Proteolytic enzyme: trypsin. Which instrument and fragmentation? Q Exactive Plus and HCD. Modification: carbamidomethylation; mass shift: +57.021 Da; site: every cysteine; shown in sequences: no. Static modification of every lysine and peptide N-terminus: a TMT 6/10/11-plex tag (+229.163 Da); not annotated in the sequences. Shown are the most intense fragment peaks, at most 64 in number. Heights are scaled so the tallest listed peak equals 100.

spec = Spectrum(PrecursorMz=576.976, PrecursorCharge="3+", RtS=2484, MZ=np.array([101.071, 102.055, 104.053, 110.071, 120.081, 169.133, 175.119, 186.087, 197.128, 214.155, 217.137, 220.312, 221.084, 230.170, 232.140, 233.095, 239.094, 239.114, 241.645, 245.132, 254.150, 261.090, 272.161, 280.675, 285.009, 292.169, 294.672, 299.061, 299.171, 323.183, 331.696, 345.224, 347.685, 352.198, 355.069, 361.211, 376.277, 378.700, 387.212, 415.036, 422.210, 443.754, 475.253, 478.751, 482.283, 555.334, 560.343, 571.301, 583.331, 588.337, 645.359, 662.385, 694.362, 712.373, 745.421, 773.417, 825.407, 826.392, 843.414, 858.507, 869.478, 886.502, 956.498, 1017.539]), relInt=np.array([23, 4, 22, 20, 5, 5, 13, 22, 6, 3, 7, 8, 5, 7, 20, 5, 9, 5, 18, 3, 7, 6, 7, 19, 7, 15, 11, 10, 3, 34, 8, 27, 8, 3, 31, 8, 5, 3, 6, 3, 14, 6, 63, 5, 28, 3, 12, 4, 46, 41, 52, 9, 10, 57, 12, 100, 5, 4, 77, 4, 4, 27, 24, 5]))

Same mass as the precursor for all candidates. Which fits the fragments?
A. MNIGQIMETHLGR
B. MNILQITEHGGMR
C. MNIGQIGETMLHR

Option: A; peptide: MNIGQIMETHLGR. Matched b and y ions: 19 for A, 6 for B and 12 for C.

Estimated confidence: confident, 99%
Interpreted peaks: 101.071 is Imm-Q, 102.055 is Imm-E, 104.053 is Imm-M, 110.071 is Imm-H, 175.119 is y1, 186.087 is int. GQ, 217.137 is int. IM-CO, 230.170 is tag ion, 232.140 is y2, 233.095 is int. ME-CO, 239.114 is int. TH, 241.645 is y4 2+, 245.132 is int. IM, 261.090 is int. ME, 292.169 is y5 2+, 299.171 is int. IGQ, 345.224 is y3, 347.685 is y6-H2O 2+, 352.198 is int. THL, 361.211 is b1, 422.210 is y7 2+, 475.253 is b2, 478.751 is y8 2+, 482.283 is y4, 560.343 is a3, 583.331 is y5, 588.337 is b3, 645.359 is b4, 694.362 is y6-H2O, 712.373 is y6, 745.421 is a5, 773.417 is b5, 825.407 is y7-H2O, 826.392 is y7-NH3, 843.414 is y7, 858.507 is a6, 869.478 is b6-NH3, 886.502 is b6, 956.498 is y8, 1017.539 is b7